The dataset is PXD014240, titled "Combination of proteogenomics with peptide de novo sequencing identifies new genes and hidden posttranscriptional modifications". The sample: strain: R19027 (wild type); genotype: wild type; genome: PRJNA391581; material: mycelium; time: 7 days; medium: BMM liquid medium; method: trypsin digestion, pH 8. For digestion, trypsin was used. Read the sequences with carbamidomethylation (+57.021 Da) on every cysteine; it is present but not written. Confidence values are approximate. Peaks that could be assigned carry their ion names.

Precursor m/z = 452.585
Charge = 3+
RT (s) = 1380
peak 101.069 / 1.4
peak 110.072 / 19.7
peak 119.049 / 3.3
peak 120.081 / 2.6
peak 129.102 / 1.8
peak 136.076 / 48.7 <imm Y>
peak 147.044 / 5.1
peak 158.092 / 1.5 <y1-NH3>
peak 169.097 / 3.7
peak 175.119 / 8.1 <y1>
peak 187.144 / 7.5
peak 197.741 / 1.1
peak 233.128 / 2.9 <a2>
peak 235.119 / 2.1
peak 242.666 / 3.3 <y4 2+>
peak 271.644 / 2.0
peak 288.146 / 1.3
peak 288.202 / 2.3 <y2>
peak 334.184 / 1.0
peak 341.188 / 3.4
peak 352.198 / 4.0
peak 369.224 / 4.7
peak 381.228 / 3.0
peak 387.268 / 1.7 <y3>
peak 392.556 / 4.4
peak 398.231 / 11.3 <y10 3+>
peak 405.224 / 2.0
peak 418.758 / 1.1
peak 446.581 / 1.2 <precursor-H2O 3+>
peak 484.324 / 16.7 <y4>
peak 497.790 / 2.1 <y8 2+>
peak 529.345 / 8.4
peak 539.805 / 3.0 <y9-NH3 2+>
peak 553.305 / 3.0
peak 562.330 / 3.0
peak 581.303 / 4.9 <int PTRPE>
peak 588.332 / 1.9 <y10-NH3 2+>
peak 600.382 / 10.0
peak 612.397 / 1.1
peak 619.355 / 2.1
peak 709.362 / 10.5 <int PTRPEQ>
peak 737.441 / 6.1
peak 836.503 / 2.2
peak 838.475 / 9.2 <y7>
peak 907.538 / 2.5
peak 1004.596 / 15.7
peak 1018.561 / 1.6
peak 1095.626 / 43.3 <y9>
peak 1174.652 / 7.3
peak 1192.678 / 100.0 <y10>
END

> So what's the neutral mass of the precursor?
1354.733 Da, calculated as (m/z − 1.00728) × 3.

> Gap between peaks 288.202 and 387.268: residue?
Peak-to-peak difference 99.066; matches valine (V), residue mass 99.068.

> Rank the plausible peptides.
YPTRPEQPVLR
Est. probability: 99%
Also possible: none found